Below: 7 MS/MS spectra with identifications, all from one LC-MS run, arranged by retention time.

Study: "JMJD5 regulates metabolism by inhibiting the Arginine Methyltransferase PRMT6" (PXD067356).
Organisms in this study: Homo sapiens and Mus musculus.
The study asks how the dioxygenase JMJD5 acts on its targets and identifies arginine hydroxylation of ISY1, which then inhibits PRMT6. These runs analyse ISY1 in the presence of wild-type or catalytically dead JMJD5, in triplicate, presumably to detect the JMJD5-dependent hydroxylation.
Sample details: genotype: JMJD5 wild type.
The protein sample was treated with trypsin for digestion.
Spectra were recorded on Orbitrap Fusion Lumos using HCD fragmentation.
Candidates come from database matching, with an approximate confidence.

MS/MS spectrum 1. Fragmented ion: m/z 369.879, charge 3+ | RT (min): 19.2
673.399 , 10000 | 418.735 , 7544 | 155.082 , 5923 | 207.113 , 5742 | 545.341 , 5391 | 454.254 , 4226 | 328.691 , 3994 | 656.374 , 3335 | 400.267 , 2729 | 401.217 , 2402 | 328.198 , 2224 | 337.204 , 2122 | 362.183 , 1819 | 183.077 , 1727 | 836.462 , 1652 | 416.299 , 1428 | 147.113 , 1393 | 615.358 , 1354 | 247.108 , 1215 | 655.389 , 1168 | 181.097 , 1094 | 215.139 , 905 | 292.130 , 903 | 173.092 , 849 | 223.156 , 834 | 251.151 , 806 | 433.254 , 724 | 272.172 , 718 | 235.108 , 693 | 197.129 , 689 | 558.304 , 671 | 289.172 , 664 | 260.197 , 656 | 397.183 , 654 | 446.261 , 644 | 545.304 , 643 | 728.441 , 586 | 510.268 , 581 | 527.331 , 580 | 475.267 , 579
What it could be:
* EIHITNPRK (90%)
Backbone bonds with an ion: 5 of 8
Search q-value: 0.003
Marked peaks:
673.399 , 10000 [?] | 418.735 , 7544 [?] | 155.082 , 5923 [?] | 207.113 , 5742 [?] | 545.341 , 5391 [?] | 454.254 , 4226 [?] | 328.691 , 3994 [?] | 656.374 , 3335 [?] | 400.267 , 2729 [y3] | 401.217 , 2402 [?] | 328.198 , 2224 [?] | 337.204 , 2122 [?] | 362.183 , 1819 [b3-H2O] | 183.077 , 1727 [?] | 836.462 , 1652 [?] | 416.299 , 1428 [?] | 147.113 , 1393 [y1] | 615.358 , 1354 [y5] | 247.108 , 1215 [?] | 655.389 , 1168 [?] | 181.097 , 1094 [?] | 215.139 , 905 [a2] | 292.130 , 903 [?] | 173.092 , 849 [?] | 223.156 , 834 [?] | 251.151 , 806 [?] | 433.254 , 724 [y7 2+] | 272.172 , 718 [?] | 235.108 , 693 [?] | 197.129 , 689 [?] | 558.304 , 671 [?] | 289.172 , 664 [y7 3+] | 260.197 , 656 [?] | 397.183 , 654 [?] | 446.261 , 644 [?] | 545.304 , 643 [?] | 728.441 , 586 [y6] | 510.268 , 581 [?] | 527.331 , 580 [?] | 475.267 , 579 [b4-H2O]
Probably co-isolated: EAAYQERLK (3+), giving y2 260.197, y3 416.299, y4 545.341, y5 673.399, y6 836.462

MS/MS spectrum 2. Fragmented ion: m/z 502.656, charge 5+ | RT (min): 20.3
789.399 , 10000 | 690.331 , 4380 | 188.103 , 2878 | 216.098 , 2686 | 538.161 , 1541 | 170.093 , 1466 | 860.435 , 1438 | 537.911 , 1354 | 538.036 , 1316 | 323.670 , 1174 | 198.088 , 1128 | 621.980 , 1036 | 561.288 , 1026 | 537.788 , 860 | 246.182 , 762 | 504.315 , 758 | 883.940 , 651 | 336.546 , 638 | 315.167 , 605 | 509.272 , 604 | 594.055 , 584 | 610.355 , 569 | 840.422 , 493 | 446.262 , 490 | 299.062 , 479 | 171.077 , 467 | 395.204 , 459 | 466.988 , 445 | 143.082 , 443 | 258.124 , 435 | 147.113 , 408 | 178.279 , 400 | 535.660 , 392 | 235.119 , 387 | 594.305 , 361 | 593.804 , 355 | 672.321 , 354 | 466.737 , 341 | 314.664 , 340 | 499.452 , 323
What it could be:
* HPAKPDPSGEC[+57.0215]NPDLRLRGHQK (90%)
Backbone bonds with an ion: 7 of 21
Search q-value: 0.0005
Marked peaks:
789.399 , 10000 [?] | 690.331 , 4380 [?] | 188.103 , 2878 [?] | 216.098 , 2686 [?] | 538.161 , 1541 [?] | 170.093 , 1466 [?] | 860.435 , 1438 [?] | 537.911 , 1354 [?] | 538.036 , 1316 [?] | 323.670 , 1174 [b6 2+] | 198.088 , 1128 [?] | 621.980 , 1036 [y16 3+] | 561.288 , 1026 [?] | 537.788 , 860 [?] | 246.182 , 762 [?] | 504.315 , 758 [y8 2+] | 883.940 , 651 [y15 2+] | 336.546 , 638 [y8 3+] | 315.167 , 605 [?] | 509.272 , 604 [?] | 594.055 , 584 [?] | 610.355 , 569 [y10 2+] | 840.422 , 493 [y14 2+] | 446.262 , 490 [?] | 299.062 , 479 [?] | 171.077 , 467 [?] | 395.204 , 459 [y3-NH3] | 466.988 , 445 [?] | 143.082 , 443 [?] | 258.124 , 435 [?] | 147.113 , 408 [y1] | 178.279 , 400 [?] | 535.660 , 392 [?] | 235.119 , 387 [b2] | 594.305 , 361 [?] | 593.804 , 355 [?] | 672.321 , 354 [?] | 466.737 , 341 [?] | 314.664 , 340 [b6-H2O 2+] | 499.452 , 323 [?]

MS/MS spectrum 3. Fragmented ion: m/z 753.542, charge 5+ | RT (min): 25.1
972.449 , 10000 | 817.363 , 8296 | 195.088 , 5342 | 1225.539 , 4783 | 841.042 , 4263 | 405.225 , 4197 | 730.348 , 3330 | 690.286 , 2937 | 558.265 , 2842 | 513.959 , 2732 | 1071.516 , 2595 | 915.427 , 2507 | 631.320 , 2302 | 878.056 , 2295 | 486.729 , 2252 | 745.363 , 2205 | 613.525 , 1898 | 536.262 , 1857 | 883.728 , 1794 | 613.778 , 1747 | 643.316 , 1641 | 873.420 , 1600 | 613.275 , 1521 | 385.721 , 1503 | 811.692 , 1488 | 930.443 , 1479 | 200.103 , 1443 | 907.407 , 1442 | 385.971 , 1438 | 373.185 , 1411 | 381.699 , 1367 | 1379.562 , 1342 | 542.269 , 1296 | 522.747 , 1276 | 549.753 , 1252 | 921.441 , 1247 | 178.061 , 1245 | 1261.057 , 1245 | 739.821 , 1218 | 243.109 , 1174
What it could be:
* GHPLPENQGNAQAPC[+57.0215]WGRSSSSTGSEVGGQSTGSNHK (90%)
Backbone bonds with an ion: 16 of 36
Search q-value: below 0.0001
Taxon: Homo sapiens
Marked peaks:
972.449 , 10000 [y10] | 817.363 , 8296 [y24 3+] | 195.088 , 5342 [b2] | 1225.539 , 4783 [y24 2+] | 841.042 , 4263 [y25 3+] | 405.225 , 4197 [b4] | 730.348 , 3330 [y7] | 690.286 , 2937 [?] | 558.265 , 2842 [b11 2+] | 513.959 , 2732 [?] | 1071.516 , 2595 [y11] | 915.427 , 2507 [y9] | 631.320 , 2302 [b6] | 878.056 , 2295 [?] | 486.729 , 2252 [y10 2+] | 745.363 , 2205 [b7] | 613.525 , 1898 [?] | 536.262 , 1857 [y11 2+] | 883.728 , 1794 [y26 3+] | 613.778 , 1747 [b12-NH3 2+] | 643.316 , 1641 [y6] | 873.420 , 1600 [b8] | 613.275 , 1521 [?] | 385.721 , 1503 [?] | 811.692 , 1488 [?] | 930.443 , 1479 [b9] | 200.103 , 1443 [internal AQ] | 907.407 , 1442 [y27 3+] | 385.971 , 1438 [?] | 373.185 , 1411 [b7 2+] | 381.699 , 1367 [?] | 1379.562 , 1342 [?] | 542.269 , 1296 [y5] | 522.747 , 1276 [b10 2+] | 549.753 , 1252 [b11-NH3 2+] | 921.441 , 1247 [?] | 178.061 , 1245 [?] | 1261.057 , 1245 [y25 2+] | 739.821 , 1218 [?] | 243.109 , 1174 [internal NQ]

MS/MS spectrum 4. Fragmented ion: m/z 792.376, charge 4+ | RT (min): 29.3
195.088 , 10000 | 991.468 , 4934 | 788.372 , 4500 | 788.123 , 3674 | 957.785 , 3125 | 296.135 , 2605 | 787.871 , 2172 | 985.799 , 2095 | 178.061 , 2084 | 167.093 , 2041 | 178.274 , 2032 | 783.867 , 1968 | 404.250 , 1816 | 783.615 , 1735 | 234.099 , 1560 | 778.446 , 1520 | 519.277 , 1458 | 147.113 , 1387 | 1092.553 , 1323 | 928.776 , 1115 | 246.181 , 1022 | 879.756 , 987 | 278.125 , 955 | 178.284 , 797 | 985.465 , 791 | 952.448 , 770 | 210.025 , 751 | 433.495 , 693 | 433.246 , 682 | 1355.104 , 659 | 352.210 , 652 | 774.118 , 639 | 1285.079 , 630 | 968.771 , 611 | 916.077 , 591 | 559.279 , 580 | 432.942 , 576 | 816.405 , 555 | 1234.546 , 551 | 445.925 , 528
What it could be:
* GHTSFVNSC[+57.0215]YPARRGPQLVC[+57.0215]TGSDDGTVK (90%)
Backbone bonds with an ion: 8 of 28
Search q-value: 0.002
Marked peaks:
195.088 , 10000 [b2] | 991.468 , 4934 [y27 3+] | 788.372 , 4500 [prec-NH3 4+ M+1] | 788.123 , 3674 [prec-NH3 4+] | 957.785 , 3125 [y26 3+] | 296.135 , 2605 [b3] | 787.871 , 2172 [prec-H2O 4+] | 985.799 , 2095 [?] | 178.061 , 2084 [?] | 167.093 , 2041 [a2] | 178.274 , 2032 [?] | 783.867 , 1968 [?] | 404.250 , 1816 [y4] | 783.615 , 1735 [?] | 234.099 , 1560 [?] | 778.446 , 1520 [?] | 519.277 , 1458 [y5] | 147.113 , 1387 [y1] | 1092.553 , 1323 [?] | 928.776 , 1115 [y25 3+] | 246.181 , 1022 [y2] | 879.756 , 987 [y24 3+] | 278.125 , 955 [b3-H2O] | 178.284 , 797 [?] | 985.465 , 791 [?] | 952.448 , 770 [?] | 210.025 , 751 [?] | 433.495 , 693 [?] | 433.246 , 682 [?] | 1355.104 , 659 [?] | 352.210 , 652 [?] | 774.118 , 639 [?] | 1285.079 , 630 [?] | 968.771 , 611 [?] | 916.077 , 591 [?] | 559.279 , 580 [?] | 432.942 , 576 [?] | 816.405 , 555 [?] | 1234.546 , 551 [?] | 445.925 , 528 [?]

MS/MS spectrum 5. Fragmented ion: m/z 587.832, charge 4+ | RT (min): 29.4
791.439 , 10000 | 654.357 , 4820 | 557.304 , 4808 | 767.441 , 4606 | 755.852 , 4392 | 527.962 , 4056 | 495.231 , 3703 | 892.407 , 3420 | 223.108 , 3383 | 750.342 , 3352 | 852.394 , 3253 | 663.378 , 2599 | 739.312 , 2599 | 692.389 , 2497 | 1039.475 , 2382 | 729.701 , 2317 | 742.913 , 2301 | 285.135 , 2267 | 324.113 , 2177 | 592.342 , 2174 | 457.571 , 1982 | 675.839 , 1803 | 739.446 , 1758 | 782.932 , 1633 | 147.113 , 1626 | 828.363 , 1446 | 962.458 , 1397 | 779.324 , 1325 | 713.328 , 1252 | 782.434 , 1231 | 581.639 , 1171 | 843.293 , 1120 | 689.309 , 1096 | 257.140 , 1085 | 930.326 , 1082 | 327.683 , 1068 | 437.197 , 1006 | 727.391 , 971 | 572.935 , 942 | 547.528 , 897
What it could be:
* ARLTDPIPTTETSIAPRQRPK (90%)
Backbone bonds with an ion: 6 of 20
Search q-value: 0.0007
Marked peaks:
791.439 , 10000 [y14 2+] | 654.357 , 4820 [b6] | 557.304 , 4808 [b5] | 767.441 , 4606 [b7] | 755.852 , 4392 [?] | 527.962 , 4056 [y14 3+] | 495.231 , 3703 [?] | 892.407 , 3420 [?] | 223.108 , 3383 [?] | 750.342 , 3352 [?] | 852.394 , 3253 [?] | 663.378 , 2599 [?] | 739.312 , 2599 [?] | 692.389 , 2497 [y12 2+] | 1039.475 , 2382 [?] | 729.701 , 2317 [?] | 742.913 , 2301 [y13 2+] | 285.135 , 2267 [?] | 324.113 , 2177 [?] | 592.342 , 2174 [?] | 457.571 , 1982 [?] | 675.839 , 1803 [?] | 739.446 , 1758 [a7] | 782.932 , 1633 [y14-NH3 2+] | 147.113 , 1626 [y1] | 828.363 , 1446 [?] | 962.458 , 1397 [?] | 779.324 , 1325 [?] | 713.328 , 1252 [?] | 782.434 , 1231 [y14-H2O 2+] | 581.639 , 1171 [?] | 843.293 , 1120 [?] | 689.309 , 1096 [?] | 257.140 , 1085 [?] | 930.326 , 1082 [?] | 327.683 , 1068 [b6 2+] | 437.197 , 1006 [?] | 727.391 , 971 [?] | 572.935 , 942 [?] | 547.528 , 897 [?]

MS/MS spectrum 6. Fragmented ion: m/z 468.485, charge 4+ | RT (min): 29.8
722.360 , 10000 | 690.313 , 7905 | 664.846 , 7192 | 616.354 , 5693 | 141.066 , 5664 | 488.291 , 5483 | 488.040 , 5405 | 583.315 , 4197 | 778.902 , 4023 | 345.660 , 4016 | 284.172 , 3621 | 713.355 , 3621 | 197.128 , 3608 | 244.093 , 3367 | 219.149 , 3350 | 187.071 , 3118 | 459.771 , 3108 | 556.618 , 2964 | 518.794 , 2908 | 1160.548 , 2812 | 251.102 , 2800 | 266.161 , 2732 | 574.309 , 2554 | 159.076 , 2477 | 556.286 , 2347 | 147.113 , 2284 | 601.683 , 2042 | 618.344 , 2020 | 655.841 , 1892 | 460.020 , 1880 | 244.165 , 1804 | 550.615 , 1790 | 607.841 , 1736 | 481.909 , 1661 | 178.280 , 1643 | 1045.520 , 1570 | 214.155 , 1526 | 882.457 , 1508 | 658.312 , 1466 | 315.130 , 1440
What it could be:
* ADQLDYENFRHVVHK (99%)
Backbone bonds with an ion: 8 of 14
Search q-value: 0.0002
Marked peaks:
722.360 , 10000 [y11 2+] | 690.313 , 7905 [?] | 664.846 , 7192 [y10 2+] | 616.354 , 5693 [?] | 141.066 , 5664 [?] | 488.291 , 5483 [?] | 488.040 , 5405 [?] | 583.315 , 4197 [y9 2+] | 778.902 , 4023 [y12 2+] | 345.660 , 4016 [?] | 284.172 , 3621 [y2] | 713.355 , 3621 [y11-H2O 2+] | 197.128 , 3608 [?] | 244.093 , 3367 [?] | 219.149 , 3350 [?] | 187.071 , 3118 [b2] | 459.771 , 3108 [?] | 556.618 , 2964 [?] | 518.794 , 2908 [y8 2+] | 1160.548 , 2812 [?] | 251.102 , 2800 [?] | 266.161 , 2732 [y2-H2O] | 574.309 , 2554 [y9-H2O 2+] | 159.076 , 2477 [a2] | 556.286 , 2347 [?] | 147.113 , 2284 [y1] | 601.683 , 2042 [?] | 618.344 , 2020 [?] | 655.841 , 1892 [y10-H2O 2+] | 460.020 , 1880 [?] | 244.165 , 1804 [?] | 550.615 , 1790 [?] | 607.841 , 1736 [?] | 481.909 , 1661 [y11 3+] | 178.280 , 1643 [?] | 1045.520 , 1570 [?] | 214.155 , 1526 [?] | 882.457 , 1508 [?] | 658.312 , 1466 [?] | 315.130 , 1440 [b3]

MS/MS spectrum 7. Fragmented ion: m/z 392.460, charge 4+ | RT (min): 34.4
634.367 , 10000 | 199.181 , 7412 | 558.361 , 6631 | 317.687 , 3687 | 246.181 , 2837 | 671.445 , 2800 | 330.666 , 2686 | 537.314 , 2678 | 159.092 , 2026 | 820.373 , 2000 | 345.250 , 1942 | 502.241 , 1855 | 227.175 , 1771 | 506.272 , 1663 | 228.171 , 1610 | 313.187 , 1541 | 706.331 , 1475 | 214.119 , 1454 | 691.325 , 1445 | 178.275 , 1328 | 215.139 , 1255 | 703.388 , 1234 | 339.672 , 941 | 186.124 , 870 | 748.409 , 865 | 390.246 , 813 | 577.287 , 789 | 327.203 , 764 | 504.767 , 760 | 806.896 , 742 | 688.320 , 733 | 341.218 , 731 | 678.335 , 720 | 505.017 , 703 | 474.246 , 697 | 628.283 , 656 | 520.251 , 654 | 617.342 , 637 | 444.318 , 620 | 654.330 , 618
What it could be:
* IEYRAWNPFRSK (90%)
Backbone bonds with an ion: 5 of 11
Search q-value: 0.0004
Marked peaks:
634.367 , 10000 [y5] | 199.181 , 7412 [?] | 558.361 , 6631 [?] | 317.687 , 3687 [y5 2+] | 246.181 , 2837 [?] | 671.445 , 2800 [?] | 330.666 , 2686 [?] | 537.314 , 2678 [y4] | 159.092 , 2026 [imm W] | 820.373 , 2000 [?] | 345.250 , 1942 [?] | 502.241 , 1855 [?] | 227.175 , 1771 [?] | 506.272 , 1663 [?] | 228.171 , 1610 [?] | 313.187 , 1541 [?] | 706.331 , 1475 [?] | 214.119 , 1454 [?] | 691.325 , 1445 [?] | 178.275 , 1328 [?] | 215.139 , 1255 [a2] | 703.388 , 1234 [?] | 339.672 , 941 [?] | 186.124 , 870 [?] | 748.409 , 865 [y6] | 390.246 , 813 [y3] | 577.287 , 789 [internal YRAW] | 327.203 , 764 [?] | 504.767 , 760 [?] | 806.896 , 742 [?] | 688.320 , 733 [?] | 341.218 , 731 [?] | 678.335 , 720 [?] | 505.017 , 703 [?] | 474.246 , 697 [b11 3+] | 628.283 , 656 [?] | 520.251 , 654 [internal EYRA] | 617.342 , 637 [y5-NH3] | 444.318 , 620 [?] | 654.330 , 618 [y10-NH3 2+]